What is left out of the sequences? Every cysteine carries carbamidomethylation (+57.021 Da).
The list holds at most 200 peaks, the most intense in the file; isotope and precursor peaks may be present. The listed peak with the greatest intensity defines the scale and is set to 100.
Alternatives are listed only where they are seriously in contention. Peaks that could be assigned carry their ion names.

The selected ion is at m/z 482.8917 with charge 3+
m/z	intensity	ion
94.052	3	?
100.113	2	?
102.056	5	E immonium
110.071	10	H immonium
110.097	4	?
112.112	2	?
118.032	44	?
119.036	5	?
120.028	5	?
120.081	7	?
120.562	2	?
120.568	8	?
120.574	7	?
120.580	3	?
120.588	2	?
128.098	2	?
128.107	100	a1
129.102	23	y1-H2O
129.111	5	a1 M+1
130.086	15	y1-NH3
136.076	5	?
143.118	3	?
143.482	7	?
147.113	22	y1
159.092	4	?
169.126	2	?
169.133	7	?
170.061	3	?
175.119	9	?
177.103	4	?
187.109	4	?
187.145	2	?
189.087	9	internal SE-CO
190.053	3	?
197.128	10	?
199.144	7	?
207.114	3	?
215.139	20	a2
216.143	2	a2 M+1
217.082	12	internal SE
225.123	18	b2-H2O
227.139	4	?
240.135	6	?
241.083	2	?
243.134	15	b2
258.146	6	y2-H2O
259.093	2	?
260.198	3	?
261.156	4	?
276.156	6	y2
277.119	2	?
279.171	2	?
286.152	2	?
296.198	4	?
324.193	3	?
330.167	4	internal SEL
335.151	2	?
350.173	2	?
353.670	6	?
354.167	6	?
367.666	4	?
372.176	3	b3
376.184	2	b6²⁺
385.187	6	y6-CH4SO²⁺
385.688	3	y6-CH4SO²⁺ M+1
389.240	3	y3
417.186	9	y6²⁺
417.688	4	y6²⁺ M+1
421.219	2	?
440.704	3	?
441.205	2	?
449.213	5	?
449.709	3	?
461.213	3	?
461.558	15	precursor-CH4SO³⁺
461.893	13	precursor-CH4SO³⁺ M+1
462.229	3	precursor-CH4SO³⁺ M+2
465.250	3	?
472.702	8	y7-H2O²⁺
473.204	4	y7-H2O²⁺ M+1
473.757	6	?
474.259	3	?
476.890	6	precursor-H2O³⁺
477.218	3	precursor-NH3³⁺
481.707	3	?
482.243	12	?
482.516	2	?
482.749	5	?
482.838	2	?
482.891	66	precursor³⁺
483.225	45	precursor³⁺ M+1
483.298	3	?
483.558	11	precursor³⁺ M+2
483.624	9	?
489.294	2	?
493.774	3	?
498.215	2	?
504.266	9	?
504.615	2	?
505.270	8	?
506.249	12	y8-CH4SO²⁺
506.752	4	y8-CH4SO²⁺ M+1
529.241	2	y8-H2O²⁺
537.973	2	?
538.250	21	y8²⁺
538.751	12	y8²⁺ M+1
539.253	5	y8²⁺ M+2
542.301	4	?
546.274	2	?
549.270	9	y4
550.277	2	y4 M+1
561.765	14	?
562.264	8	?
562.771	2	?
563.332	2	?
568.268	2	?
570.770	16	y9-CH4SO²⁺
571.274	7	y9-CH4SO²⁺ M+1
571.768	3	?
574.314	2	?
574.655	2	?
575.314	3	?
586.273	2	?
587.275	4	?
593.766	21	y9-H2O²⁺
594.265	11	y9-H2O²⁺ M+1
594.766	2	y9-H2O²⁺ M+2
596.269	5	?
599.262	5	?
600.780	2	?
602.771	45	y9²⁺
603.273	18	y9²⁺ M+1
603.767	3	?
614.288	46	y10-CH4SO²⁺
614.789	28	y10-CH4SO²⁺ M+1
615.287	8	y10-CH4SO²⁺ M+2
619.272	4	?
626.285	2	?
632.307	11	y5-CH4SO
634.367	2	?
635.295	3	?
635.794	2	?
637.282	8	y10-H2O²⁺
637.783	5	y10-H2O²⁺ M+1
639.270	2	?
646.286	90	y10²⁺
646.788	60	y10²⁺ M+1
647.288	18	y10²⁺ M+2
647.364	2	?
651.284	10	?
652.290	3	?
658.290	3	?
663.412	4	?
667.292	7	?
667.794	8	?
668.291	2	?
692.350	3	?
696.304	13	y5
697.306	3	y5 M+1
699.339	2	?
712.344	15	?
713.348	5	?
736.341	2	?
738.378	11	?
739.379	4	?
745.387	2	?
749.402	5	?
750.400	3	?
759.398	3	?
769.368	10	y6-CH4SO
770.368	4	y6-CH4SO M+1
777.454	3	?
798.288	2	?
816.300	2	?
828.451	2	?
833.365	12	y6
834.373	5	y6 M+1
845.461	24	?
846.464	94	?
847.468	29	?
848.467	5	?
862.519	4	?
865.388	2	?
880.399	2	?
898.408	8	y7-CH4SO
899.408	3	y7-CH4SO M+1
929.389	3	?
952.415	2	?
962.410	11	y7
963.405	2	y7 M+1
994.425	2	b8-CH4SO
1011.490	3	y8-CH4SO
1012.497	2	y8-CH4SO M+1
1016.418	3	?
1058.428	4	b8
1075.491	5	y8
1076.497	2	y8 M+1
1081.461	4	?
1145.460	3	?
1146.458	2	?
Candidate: [+42.0106]-LSELEHM[+15.9949]CLEK, probability 85%
Monoisotopic mass: 1445.6531 Da
Precursor mass error: +0.2 ppm
Bond coverage: 10 of 10
Neutral mass: 1445.653 Da
Residues the ladder does not order: none

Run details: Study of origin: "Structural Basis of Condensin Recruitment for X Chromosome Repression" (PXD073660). Sample species: Caenorhabditis elegans. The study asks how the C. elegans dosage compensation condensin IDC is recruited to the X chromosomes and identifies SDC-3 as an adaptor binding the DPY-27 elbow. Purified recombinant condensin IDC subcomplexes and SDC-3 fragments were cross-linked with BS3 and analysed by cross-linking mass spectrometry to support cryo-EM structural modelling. Digest: trypsin. Spectra were acquired on Orbitrap Ascend.